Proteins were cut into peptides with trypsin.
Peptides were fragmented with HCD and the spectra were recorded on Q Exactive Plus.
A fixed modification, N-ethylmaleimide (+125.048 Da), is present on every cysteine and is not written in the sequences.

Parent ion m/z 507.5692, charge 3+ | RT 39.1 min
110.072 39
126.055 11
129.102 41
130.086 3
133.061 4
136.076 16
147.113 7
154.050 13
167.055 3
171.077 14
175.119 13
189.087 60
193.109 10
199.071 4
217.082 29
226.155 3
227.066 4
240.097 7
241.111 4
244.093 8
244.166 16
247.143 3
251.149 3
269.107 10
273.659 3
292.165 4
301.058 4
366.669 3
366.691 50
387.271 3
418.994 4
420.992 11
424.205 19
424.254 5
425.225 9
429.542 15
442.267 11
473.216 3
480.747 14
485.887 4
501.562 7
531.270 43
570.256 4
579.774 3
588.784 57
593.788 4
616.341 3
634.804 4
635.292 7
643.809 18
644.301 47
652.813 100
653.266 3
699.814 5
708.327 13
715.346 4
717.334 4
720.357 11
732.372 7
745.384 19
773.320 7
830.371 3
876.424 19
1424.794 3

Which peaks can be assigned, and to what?
652.813 y11^2, 189.087 a2, 588.784 y10^2, 366.691 y6^2, 644.301 y11-17^2, 531.270 y9^2, 217.082 b2, 424.205 y7^2, 643.809 y11-18^2, 480.747 y8^2, 708.327 y12-18^2, 175.119 y1, 244.093 int(QD), 732.372 y6, 501.562 precursor-18^3, 715.346 y6-17, 717.334 y12^2, 199.071 b2-18, 273.659 y4^2, 830.371 y7-17, 579.774 y10-18^2

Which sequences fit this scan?
SEQDTLDGETNRR
Reliability: 99%
Not ruled out: -

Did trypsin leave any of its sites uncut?
Total missed: 1 (after R12).

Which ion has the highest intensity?
m/z 652.813 represents y11^2, namely the last 11 residues (QDTLDGETNRR), charge 2+.

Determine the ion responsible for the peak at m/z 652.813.
m/z 652.813 represents y11^2, namely the last 11 residues (QDTLDGETNRR), charge 2+.